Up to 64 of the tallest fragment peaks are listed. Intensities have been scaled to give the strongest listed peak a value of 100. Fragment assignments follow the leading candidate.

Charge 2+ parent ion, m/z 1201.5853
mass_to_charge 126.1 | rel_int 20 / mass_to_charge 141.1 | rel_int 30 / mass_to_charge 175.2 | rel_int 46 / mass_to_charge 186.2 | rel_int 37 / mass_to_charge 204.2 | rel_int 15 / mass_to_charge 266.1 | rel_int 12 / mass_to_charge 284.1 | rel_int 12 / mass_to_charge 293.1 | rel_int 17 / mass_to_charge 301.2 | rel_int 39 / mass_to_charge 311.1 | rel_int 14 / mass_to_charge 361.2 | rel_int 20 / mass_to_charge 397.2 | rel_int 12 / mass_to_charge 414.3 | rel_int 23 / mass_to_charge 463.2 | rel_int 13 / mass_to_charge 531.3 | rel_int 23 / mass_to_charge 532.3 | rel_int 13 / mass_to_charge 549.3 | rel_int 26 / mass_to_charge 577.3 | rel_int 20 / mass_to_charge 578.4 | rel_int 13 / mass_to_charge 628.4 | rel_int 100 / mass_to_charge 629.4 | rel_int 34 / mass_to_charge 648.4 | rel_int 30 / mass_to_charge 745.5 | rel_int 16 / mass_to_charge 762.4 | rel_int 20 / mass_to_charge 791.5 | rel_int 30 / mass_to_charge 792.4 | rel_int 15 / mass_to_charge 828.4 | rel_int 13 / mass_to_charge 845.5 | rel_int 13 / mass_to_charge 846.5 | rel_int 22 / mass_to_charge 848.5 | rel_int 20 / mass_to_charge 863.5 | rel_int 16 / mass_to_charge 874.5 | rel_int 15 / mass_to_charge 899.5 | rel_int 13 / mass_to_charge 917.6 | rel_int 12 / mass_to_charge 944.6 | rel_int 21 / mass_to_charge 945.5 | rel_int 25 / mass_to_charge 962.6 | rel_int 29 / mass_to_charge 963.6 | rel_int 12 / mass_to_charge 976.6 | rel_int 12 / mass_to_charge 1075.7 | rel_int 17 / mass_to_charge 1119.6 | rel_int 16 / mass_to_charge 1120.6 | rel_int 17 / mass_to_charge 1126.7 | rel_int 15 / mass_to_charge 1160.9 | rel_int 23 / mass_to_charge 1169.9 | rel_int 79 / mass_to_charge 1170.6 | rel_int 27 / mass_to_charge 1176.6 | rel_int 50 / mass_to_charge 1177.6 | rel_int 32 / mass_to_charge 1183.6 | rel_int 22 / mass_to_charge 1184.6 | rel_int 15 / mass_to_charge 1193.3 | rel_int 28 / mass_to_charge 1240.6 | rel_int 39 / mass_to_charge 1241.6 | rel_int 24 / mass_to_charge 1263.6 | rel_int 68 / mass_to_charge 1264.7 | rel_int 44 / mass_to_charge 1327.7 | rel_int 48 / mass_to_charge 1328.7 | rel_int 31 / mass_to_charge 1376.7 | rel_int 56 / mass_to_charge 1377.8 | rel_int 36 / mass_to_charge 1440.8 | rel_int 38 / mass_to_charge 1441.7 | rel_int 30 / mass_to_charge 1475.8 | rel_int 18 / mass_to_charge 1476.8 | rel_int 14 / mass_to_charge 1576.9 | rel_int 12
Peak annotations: 175.2 y(1) +R, 361.2 y(3) +AD, 531.3 y(5) +GI, 628.4 y(6) +P, 791.5 y(7) +Y, 1126.7 y(10) +STM(ox), 1183.6 y(11) +G, 1240.6 y(12) +G, 1327.7 y(13) +S, 1440.8 y(14) +L, 186.2 b(1) +(cam)-K, 301.2 b(2) +D, 414.3 b(3) +L, 577.3 b(4) +Y, 648.4 b(5) +A, 762.4 b(6) +N, 863.5 b(7) +T, 962.6 b(8) +V, 1075.7 b(9) +L, 284.1 b(2)-NH3, 397.2 b(3)-NH3, 745.5 b(6)-NH3, 845.5 b(7)-H2O, 846.5 b(7)-NH3, 944.6 b(8)-H2O, 945.5 b(8)-NH3, 549.3 a(4), 629.4 y(6) isotope, 792.4 y(7) isotope, 963.6 b(8) isotope, 1184.6 y(11) isotope, 1241.6 y(12) isotope, 1328.7 y(13) isotope, 1441.7 y(14) isotope
Proposed peptides:
1. (cam)-KDLYANTVLSGGSTM(ox)YPGIADR [probable]
Monoisotopic mass: 2401.1584 Da
Explained intensity: 55%
Bond coverage: 17 of 21

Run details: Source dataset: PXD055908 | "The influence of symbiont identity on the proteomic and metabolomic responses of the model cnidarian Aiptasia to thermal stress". Organism: Exaiptasia diaphana. Protease: trypsin. Fragmentation by HCD; spectra measured on Orbitrap Fusion Lumos. Fragment tolerance: 0.5 m/z.